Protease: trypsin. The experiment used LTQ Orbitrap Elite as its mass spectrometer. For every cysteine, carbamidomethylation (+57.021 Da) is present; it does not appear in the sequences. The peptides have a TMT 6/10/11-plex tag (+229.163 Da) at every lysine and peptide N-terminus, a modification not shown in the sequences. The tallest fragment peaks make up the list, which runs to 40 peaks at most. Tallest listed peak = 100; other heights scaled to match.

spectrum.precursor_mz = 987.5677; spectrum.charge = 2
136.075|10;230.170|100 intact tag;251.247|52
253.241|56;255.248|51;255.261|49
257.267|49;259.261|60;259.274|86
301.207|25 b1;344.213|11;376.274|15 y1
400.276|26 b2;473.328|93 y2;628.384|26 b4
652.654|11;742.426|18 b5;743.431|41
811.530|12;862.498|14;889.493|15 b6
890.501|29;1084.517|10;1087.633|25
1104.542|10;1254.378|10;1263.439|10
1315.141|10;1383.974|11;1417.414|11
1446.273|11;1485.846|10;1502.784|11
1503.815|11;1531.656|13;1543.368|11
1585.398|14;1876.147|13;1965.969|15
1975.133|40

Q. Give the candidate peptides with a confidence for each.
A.
1. AVVENFPVDSTLPK	99%